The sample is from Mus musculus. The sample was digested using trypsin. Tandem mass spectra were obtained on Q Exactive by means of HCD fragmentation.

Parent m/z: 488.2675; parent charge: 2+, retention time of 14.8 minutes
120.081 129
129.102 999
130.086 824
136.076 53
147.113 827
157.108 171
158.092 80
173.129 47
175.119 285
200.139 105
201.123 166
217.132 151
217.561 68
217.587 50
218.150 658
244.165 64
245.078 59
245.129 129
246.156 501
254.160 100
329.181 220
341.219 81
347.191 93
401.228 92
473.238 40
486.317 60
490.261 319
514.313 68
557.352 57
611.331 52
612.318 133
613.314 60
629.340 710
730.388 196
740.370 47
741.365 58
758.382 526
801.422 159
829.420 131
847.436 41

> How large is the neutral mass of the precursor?
974.520 Da, found by subtracting 1.00728 from the m/z and multiplying the difference by 2.

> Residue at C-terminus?
K = lysine.

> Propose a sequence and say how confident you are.
* RPFIDEAK | almost certain

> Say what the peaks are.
{"y1-18": 129.102, "y1": 147.113, "y1-17": 130.086, "b5": 629.340, "y2": 218.150, "b6": 758.382, "y3-18": 329.181, "a6": 730.388, "y2-17": 201.123, "a7": 801.422, "PF-28 internal": 217.132, "b5-17": 612.318, "b7": 829.420, "imm(F)": 120.081, "PF internal": 245.129, "y2-18": 200.139, "b2": 254.160, "y3": 347.191, "b3": 401.228, "b4": 514.313, "a4": 486.317, "DE internal": 245.078, "b5-18": 611.331, "b6-18": 740.370, "PFID internal": 473.238}

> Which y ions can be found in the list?
y1, y2 and y3.

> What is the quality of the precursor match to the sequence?
Using the theoretical m/z of 488.2665, one obtains an error of +2.0 ppm.